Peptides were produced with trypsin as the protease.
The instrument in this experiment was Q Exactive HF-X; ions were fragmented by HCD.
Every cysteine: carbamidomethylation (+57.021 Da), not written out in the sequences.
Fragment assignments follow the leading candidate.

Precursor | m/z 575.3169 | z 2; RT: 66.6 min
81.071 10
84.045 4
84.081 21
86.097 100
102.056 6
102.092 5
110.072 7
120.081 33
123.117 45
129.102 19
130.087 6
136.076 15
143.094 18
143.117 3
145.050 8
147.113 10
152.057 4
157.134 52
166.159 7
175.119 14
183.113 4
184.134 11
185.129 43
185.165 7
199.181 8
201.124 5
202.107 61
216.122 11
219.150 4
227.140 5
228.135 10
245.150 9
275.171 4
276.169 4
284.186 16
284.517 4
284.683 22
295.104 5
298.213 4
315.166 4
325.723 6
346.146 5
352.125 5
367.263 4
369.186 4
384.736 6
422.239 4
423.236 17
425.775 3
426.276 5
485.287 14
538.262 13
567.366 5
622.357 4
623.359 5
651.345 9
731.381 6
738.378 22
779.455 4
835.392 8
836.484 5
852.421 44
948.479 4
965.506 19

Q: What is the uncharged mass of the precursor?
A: Neutral mass = 2 × (m/z − 1.00728) = 1148.619 Da.

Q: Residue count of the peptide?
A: 10 residues long.

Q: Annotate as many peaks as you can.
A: imm. L/I = 86.10, imm. F = 120.08, a2 = 157.13, y1 = 175.12, int. SL-H2O = 183.11, b2 = 185.13, int. SL = 201.12, int. IN = 228.14, y2 = 276.17, b3 = 298.21, int. INS = 315.17, y3 = 423.24, y4 = 538.26, y5 = 651.35, y6 = 738.38, y7-NH3 = 835.39, y7 = 852.42, y8-NH3 = 948.48, y8 = 965.51

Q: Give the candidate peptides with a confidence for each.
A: ALINSLDFTR (prob. 99%)

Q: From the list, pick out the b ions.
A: b2 and b3.

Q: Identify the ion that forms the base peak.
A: The peak at m/z 86.097 belongs to imm. L/I, i.e. the immonium ion of leucine or isoleucine.

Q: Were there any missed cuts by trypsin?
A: There are none.